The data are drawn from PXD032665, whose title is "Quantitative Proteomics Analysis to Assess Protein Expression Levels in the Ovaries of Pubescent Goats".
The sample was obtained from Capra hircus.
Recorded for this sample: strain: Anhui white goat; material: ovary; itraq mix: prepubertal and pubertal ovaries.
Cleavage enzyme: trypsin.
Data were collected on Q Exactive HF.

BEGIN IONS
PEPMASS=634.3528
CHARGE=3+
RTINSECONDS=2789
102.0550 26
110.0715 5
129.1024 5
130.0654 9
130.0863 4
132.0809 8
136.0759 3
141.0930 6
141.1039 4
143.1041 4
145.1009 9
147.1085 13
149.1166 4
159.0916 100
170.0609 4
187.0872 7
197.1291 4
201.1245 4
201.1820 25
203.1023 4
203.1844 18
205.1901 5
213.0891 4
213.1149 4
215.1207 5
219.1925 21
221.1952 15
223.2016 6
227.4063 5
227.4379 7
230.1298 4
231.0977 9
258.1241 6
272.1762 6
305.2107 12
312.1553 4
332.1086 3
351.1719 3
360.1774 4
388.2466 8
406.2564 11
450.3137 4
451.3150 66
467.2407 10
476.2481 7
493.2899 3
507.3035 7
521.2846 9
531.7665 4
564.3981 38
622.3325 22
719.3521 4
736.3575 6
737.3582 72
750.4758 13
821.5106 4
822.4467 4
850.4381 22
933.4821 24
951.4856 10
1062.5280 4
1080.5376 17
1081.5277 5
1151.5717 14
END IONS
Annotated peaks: {"y1+ +K(+304.21)": 451.3150, "y2+ +L": 564.3981, "y3+ +W": 750.4758, "y4+ +A": 821.5106, "b1+ +(+304.21)-T": 406.2564, "b2+ +T": 507.3035, "b3+ +D": 622.3325, "b4+ +D": 737.3582, "b5+ +L": 850.4381, "b6+ +T": 951.4856, "b7+ +E": 1080.5376, "b8+ +A": 1151.5717, "b4-H2O+": 719.3521, "b6-H2O+": 933.4821, "b7-H2O+": 1062.5280, "a5+": 822.4467, "internal TE-CO": 203.1023, "internal TE": 231.0977, "internal AW": 258.1241, "internal TDD": 332.1086, "immonium E": 102.0550, "immonium W": 159.0916, "cleaved tag": 305.2107}
Top hit: (+304.21)-TTDDLTEAWLK(+304.21)
Estimated confidence: 99%
Lower-ranked matches: none
Molecular formula: C71[13C]14H137N19[15N]2O27 | Error: -2.0 ppm | Share of listed intensity explained: 63% | Backbone bonds with an ion: 10 of 10 | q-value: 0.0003 | Measured neutral mass: 1900.037 Da